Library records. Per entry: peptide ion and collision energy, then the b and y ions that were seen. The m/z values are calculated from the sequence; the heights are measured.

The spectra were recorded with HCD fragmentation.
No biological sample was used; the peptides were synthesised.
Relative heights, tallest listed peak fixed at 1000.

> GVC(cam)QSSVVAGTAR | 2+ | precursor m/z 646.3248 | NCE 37
157.097 : 120 (b(2)) / 175.119 : 170 (y(1)) / 246.156 : 70 (y(2)) / 317.128 : 180 (b(3)) / 347.204 : 40 (y(3))
404.225 : 250 (y(4)) / 475.262 : 460 (y(5)) / 532.218 : 20 (b(5)) / 574.331 : 610 (y(6)) / 673.399 : 320 (y(7))
760.431 : 560 (y(8)) / 847.463 : 1000 (y(9)) / 975.522 : 410 (y(10)) / 1135.552 : 130 (y(11))

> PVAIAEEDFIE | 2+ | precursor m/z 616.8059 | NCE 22
148.060 : 650 (y(1)) / 197.128 : 20 (b(2)) / 261.145 : 320 (y(2)) / 268.166 : 20 (b(3)) / 381.250 : 60 (b(4))
452.287 : 50 (b(5)) / 523.240 : 20 (y(4)) / 581.329 : 90 (b(6)) / 652.282 : 30 (y(5)) / 710.372 : 60 (b(7))
825.399 : 420 (b(8)) / 972.467 : 1000 (b(9)) / 1085.551 : 260 (b(10))

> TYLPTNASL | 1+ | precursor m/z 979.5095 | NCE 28
219.134 : 20 (y(2)) / 265.118 : 120 (b(2)) / 378.202 : 50 (b(3)) / 404.214 : 30 (y(4)) / 475.255 : 20 (b(4))
505.262 : 20 (y(5)) / 602.314 : 1000 (y(6)) / 690.346 : 30 (b(6)) / 715.398 : 210 (y(7)) / 761.383 : 110 (b(7))
848.415 : 30 (b(8))

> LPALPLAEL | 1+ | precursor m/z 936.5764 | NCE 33
211.144 : 360 (b(2)) / 261.145 : 20 (y(2)) / 282.181 : 1000 (b(3)) / 332.182 : 50 (y(3)) / 395.265 : 210 (b(4))
445.266 : 20 (y(4)) / 492.318 : 80 (b(5)) / 542.318 : 450 (y(5)) / 605.402 : 40 (b(6)) / 655.403 : 40 (y(6))
676.439 : 40 (b(7)) / 805.482 : 20 (b(8)) / 823.492 : 20 (y(8))

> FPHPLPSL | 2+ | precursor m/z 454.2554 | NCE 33
110.071 : 200 (imm H) / 132.102 : 750 (y(1)) / 219.134 : 240 (y(2)) / 245.128 : 90 (b(2)) / 296.666 : 70 (b(5)²⁺)
316.187 : 580 (y(3)) / 345.192 : 50 (b(6)²⁺) / 382.187 : 740 (b(3)) / 429.271 : 20 (y(4)) / 479.240 : 210 (b(4))
526.324 : 40 (y(5)) / 592.324 : 1000 (b(5)) / 689.377 : 40 (b(6)) / 760.435 : 30 (y(7)) / 776.409 : 190 (b(7))

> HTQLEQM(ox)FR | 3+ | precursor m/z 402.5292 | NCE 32
175.119 : 612 (y(1)) / 184.090 : 25 (b(3)²⁺) / 235.115 : 38 (y(3)²⁺) / 239.114 : 862 (b(2)) / 299.144 : 12 (y(4)²⁺)
322.187 : 663 (y(2)) / 367.172 : 1000 (b(3)) / 369.182 : 25 (b(6)²⁺) / 420.208 : 12 (y(6)²⁺) / 469.223 : 350 (y(3))
480.257 : 650 (b(4)) / 597.281 : 475 (y(4)) / 609.299 : 175 (b(5)) / 726.324 : 75 (y(5)) / 737.358 : 50 (b(6))

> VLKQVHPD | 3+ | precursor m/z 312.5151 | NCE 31
213.160 : 20 (b(2)) / 231.098 : 1000 (y(2)) / 362.193 : 130 (y(6)²⁺) / 368.156 : 200 (y(3)) / 418.735 : 50 (y(7)²⁺)
467.225 : 60 (y(4)) / 595.283 : 180 (y(5)) / 723.378 : 120 (y(6))

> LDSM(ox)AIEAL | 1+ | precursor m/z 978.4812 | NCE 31
132.102 : 20 (y(1)) / 203.139 : 30 (y(2)) / 229.118 : 60 (b(2)) / 316.150 : 160 (b(3)) / 463.186 : 260 (b(4))
534.223 : 1000 (b(5)) / 647.307 : 220 (b(6)) / 776.349 : 100 (b(7)) / 847.387 : 50 (b(8))

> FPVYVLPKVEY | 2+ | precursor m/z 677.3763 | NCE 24
245.128 : 600 (b(2)) / 344.197 : 600 (b(3)) / 507.260 : 400 (b(4)) / 586.839 : 600 (b(10)²⁺) / 603.842 : 1000 (y(10)²⁺)
606.329 : 600 (b(5)) / 635.340 : 1000 (y(5)) / 719.413 : 600 (b(6)) / 748.424 : 800 (y(6)) / 847.492 : 600 (y(7))
1010.556 : 800 (y(8)) / 1043.629 : 200 (b(9)) / 1109.624 : 400 (y(9))

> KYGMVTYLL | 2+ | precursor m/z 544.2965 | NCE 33
132.102 : 740 (y(1)) / 245.186 : 420 (y(2)) / 340.675 : 30 (b(6)²⁺) / 349.187 : 20 (b(3)) / 480.228 : 80 (b(4))
579.296 : 200 (b(5)) / 680.344 : 540 (b(6)) / 796.427 : 40 (y(7)) / 843.407 : 1000 (b(7)) / 956.491 : 230 (b(8))

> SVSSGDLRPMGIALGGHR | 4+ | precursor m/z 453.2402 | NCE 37
175.119 : 440 (y(1)) / 187.108 : 300 (b(2)) / 213.614 : 60 (y(4)²⁺) / 270.156 : 80 (y(5)²⁺) / 274.140 : 20 (b(3))
305.675 : 20 (y(6)²⁺) / 312.178 : 60 (y(2)) / 369.199 : 110 (y(3)) / 426.221 : 1000 (y(4)) / 450.233 : 20 (b(9)²⁺)
504.774 : 40 (y(10)²⁺) / 539.305 : 460 (y(5)) / 582.825 : 60 (y(11)²⁺) / 610.342 : 440 (y(6)) / 639.367 : 730 (y(12)²⁺)
696.880 : 60 (y(13)²⁺) / 723.426 : 10 (y(7)) / 725.391 : 260 (y(14)²⁺) / 768.907 : 160 (y(15)²⁺) / 780.448 : 80 (y(8))
812.423 : 50 (y(16)²⁺) / 911.488 : 50 (y(9)) / 1008.541 : 200 (y(10)) / 1087.520 : 50 (b(11))

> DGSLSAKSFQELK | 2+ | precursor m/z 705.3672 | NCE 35
147.113 : 830 (y(1)) / 173.056 : 260 (b(2)) / 260.088 : 1000 (b(3)) / 260.197 : 700 (y(2)) / 373.172 : 110 (b(4))
389.239 : 170 (y(3)) / 440.250 : 60 (y(7)²⁺) / 460.204 : 120 (b(5)) / 475.769 : 50 (y(8)²⁺) / 511.251 : 20 (b(10)²⁺)
517.298 : 190 (y(4)) / 519.285 : 270 (y(9)²⁺) / 531.241 : 70 (b(6)) / 575.827 : 160 (y(10)²⁺) / 619.343 : 90 (y(11)²⁺)
632.314 : 50 (b(12)²⁺) / 647.854 : 290 (y(12)²⁺) / 659.336 : 80 (b(7)) / 664.366 : 220 (y(5)) / 746.368 : 120 (b(8))
751.398 : 700 (y(6)) / 879.493 : 410 (y(7)) / 893.436 : 90 (b(9)) / 950.531 : 460 (y(8)) / 1021.495 : 80 (b(10))
1037.563 : 770 (y(9)) / 1150.537 : 130 (b(11)) / 1263.622 : 40 (b(12))

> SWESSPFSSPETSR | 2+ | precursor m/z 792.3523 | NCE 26
262.151 : 20 (y(2)) / 274.119 : 370 (b(2)) / 363.199 : 20 (y(3)) / 403.161 : 190 (b(3)) / 490.193 : 50 (b(4))
504.243 : 80 (y(9)²⁺) / 547.759 : 30 (y(10)²⁺) / 577.225 : 50 (b(5)) / 589.294 : 170 (y(5)) / 655.797 : 20 (y(12)²⁺)
676.326 : 110 (y(6)) / 763.358 : 110 (y(7)) / 821.346 : 10 (b(7)) / 910.427 : 50 (y(8)) / 1007.479 : 1000 (y(9))
1094.511 : 180 (y(10)) / 1181.543 : 270 (y(11)) / 1310.586 : 160 (y(12))

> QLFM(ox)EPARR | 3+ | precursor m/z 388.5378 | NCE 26
175.119 : 80 (y(1)) / 242.150 : 20 (b(2)) / 250.159 : 400 (y(4)²⁺) / 314.680 : 180 (y(5)²⁺) / 388.198 : 530 (y(6)²⁺)
461.732 : 1000 (y(7)²⁺) / 495.247 : 20 (b(8)²⁺) / 499.310 : 60 (y(4)) / 518.274 : 110 (y(8)²⁺) / 628.353 : 20 (y(5))